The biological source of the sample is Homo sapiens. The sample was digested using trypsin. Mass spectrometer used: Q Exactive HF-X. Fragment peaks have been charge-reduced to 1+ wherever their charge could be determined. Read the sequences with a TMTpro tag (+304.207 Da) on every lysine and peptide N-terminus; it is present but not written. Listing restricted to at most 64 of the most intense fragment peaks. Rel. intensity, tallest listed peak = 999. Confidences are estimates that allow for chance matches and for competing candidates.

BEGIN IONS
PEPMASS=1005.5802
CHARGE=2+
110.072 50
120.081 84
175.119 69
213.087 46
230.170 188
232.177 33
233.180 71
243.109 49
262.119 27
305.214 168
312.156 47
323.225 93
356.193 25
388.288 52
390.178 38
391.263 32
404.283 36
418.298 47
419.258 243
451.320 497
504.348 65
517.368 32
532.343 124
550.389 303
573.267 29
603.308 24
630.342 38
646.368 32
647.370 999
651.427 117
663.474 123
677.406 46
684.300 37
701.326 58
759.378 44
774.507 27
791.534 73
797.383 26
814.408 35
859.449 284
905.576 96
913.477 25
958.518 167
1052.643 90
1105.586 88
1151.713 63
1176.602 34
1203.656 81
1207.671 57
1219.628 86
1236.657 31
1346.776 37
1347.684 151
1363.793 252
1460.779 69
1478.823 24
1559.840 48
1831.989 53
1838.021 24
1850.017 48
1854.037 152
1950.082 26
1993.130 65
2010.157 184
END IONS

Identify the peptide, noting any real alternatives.
NLDPDVFNQIVK, secure

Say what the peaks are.
451.320 y1; 550.389 y2; 663.474 y3; 791.534 y4; 905.576 y5; 1052.643 y6; 1151.713 y7; 1363.793 y9; 1478.823 y10; 419.258 b1; 532.343 b2; 647.370 b3; 859.449 b5; 958.518 b6; 1105.586 b7; 1219.628 b8; 1347.684 b9; 1460.779 b10; 1559.840 b11; 774.507 y4-NH3; 1346.776 y9-NH3; 630.342 b3-NH3; 391.263 a1; 504.348 a2; 2010.157 p; 213.087 internal DP; 243.109 internal NQ; 262.119 internal FN; 312.156 internal PDV; 356.193 internal NQI; 390.178 internal FNQ; 573.267 internal PDVFN; 701.326 internal PDVFNQ; 120.081 imm F; 305.214 whole tag

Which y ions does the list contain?
y1, y2, y3, y4, y5, y6, y7, y9 and y10.

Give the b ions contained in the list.
b1, b2, b3, b5, b6, b7, b8, b9, b10 and b11.